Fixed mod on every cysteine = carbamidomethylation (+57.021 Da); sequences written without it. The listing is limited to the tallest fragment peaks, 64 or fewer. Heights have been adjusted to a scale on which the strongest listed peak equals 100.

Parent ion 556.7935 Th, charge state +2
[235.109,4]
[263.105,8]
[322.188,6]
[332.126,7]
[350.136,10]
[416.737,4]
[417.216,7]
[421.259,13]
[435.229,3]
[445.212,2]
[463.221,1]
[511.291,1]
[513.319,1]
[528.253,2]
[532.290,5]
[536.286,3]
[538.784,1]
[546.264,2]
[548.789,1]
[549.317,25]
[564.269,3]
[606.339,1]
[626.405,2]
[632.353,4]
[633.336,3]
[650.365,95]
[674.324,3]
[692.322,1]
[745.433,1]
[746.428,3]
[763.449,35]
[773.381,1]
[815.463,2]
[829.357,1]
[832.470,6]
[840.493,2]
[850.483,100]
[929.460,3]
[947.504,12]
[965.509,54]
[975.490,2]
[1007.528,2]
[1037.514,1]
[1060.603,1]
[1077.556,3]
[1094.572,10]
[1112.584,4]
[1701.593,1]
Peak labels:
322.188 → y2 +FR
421.259 → y3 +V
549.317 → y4 +Q
650.365 → y5 +T
763.449 → y6 +L
850.483 → y7 +S
965.509 → y8 +D
263.105 → b2 +FD
350.136 → b3 +S
463.221 → b4 +L
564.269 → b5 +T
692.322 → b6 +Q
532.290 → y4-NH3
632.353 → y5-H2O
633.336 → y5-NH3
745.433 → y6-H2O
746.428 → y6-NH3
832.470 → y7-H2O
416.737 → y7-H2O++
947.504 → y8-H2O
332.126 → b3-H2O
445.212 → b4-H2O
546.264 → b5-H2O
674.324 → b6-H2O
773.381 → b7-H2O
235.109 → a2
435.229 → a4
1112.584 → parent
Proposed peptide: FDSLTQVFR
Posterior probability: 99%
Other candidates: -
Modifications: none | Precursor mass error: +5.6 ppm | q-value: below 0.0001 | Stretches of unproven order: F8-R9

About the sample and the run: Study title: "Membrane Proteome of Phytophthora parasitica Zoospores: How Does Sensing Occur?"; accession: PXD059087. The sample comes from Phytophthora nicotianae. Conditions of this sample: material: zoospore flagella membrane fraction; time: zoospore stage; medium: V8 liquid medium, then 2% water agar for 7 days, zoospores released in water; extract: membrane-enriched (Mem-PER), SDS-PAGE gel band in-gel tryptic digest. Digestion: trypsin. Mass spectrometer used: timsTOF Pro.